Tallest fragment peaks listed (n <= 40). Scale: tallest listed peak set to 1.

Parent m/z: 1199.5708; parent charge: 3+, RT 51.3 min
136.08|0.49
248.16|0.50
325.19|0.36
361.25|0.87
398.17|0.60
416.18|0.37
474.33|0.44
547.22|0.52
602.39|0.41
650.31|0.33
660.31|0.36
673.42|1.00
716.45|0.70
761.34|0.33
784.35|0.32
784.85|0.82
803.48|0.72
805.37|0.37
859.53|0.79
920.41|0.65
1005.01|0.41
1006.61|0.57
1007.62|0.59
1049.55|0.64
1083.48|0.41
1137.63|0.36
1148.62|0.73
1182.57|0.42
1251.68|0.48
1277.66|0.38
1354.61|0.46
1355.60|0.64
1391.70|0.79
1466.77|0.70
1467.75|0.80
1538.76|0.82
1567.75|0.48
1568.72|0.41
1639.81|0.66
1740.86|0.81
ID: GFTRDDLDYDGVNVYGDEVSQNMFSVAQILTK
How sure: 90%
Calculated mass: 3595.6777 Da | Bonds covered: 15 of 31 | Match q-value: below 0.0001 | Source protein: TonB-dependent receptor (Celly_1047, F0RES1) | Location: 297-328 | Taxon: Cellulophaga lytica | Precursor neutral mass: 3595.691 Da | Stretches of unproven order: G1-L7, D10-V12, N13-V14, Y15-V19, S20-Q21, S25-V26, T31-K32
Assignments:
136.08|0.49 [immonium Y]
248.16|0.50 [y(2)+]
325.19|0.36 [n/a]
361.25|0.87 [y(3)+]
398.17|0.60 [n/a]
416.18|0.37 [n/a]
474.33|0.44 [y(4)+]
547.22|0.52 [n/a]
602.39|0.41 [y(5)+]
650.31|0.33 [n/a]
660.31|0.36 [n/a]
673.42|1.00 [y(6)+]
716.45|0.70 [n/a]
761.34|0.33 [n/a]
784.35|0.32 [b(14)++]
784.85|0.82 [n/a]
803.48|0.72 [n/a]
805.37|0.37 [b(7)+]
859.53|0.79 [y(8)+]
920.41|0.65 [b(8)+]
1005.01|0.41 [n/a]
1006.61|0.57 [y(9)+]
1007.62|0.59 [y(9)+ M+1]
1049.55|0.64 [n/a]
1083.48|0.41 [b(9)+]
1137.63|0.36 [y(10)+]
1148.62|0.73 [n/a]
1182.57|0.42 [n/a]
1251.68|0.48 [y(11)+]
1277.66|0.38 [n/a]
1354.61|0.46 [b(12)+]
1355.60|0.64 [b(12)+ M+1]
1391.70|0.79 [n/a]
1466.77|0.70 [y(13)+]
1467.75|0.80 [n/a]
1538.76|0.82 [n/a]
1567.75|0.48 [n/a]
1568.72|0.41 [n/a]
1639.81|0.66 [n/a]
1740.86|0.81 [n/a]

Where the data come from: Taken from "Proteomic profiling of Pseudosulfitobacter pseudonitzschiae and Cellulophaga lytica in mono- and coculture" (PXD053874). Species in the dataset: Cellulophaga lytica and Pseudosulfitobacter pseudonitzschiae. Sample conditions: material: cells from agar colonies; medium: RMAR agar (1.2% agar). Digestion was done with trypsin. Fragment spectra were generated by HCD and measured on Orbitrap Exploris 480.